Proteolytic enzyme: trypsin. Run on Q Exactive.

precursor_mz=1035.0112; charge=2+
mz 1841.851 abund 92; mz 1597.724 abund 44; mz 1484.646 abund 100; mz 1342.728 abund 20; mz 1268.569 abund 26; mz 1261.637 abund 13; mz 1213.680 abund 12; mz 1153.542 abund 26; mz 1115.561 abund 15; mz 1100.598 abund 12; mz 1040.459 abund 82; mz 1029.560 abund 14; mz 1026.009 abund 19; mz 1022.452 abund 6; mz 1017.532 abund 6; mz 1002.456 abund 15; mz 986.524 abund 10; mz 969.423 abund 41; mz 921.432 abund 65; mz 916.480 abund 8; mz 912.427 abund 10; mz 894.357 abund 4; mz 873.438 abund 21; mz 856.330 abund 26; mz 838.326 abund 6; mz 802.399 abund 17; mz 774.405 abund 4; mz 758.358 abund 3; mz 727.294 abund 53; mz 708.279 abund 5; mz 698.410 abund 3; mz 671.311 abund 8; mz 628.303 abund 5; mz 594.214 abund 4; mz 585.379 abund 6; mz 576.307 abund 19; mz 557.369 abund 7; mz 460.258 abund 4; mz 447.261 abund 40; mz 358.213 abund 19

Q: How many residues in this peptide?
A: 18 residues in total.

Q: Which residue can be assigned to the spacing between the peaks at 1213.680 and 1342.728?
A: Between the peaks lies a gap of 129.048, matching glutamate (E), for which the residue mass is 129.043.

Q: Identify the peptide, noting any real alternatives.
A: KVPFISEDIALEC(+47.98)EGKDK (prob. 0.90)

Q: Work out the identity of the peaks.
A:
- y(4)+, 447.261
- y(5)+, 576.307
- y(6)+, 727.294
- y(7)+, 856.330
- y(8)+, 969.423
- y(9)+, 1040.459
- y(10)+, 1153.542
- y(11)+, 1268.569
- y(13)+, 1484.646
- y(14)+, 1597.724
- y(16)+, 1841.851
- y(16)++, 921.432
- b(5)+, 585.379
- b(8)+, 916.480
- b(9)+, 1029.560
- b(10)+, 1100.598
- b(11)+, 1213.680
- b(12)+, 1342.728
- y(7)-H2O+, 838.326
- y(9)-H2O+, 1022.452
- y(16)-H2O++, 912.427
- precursor-H2O++, 1026.009
- internal PFI, 358.213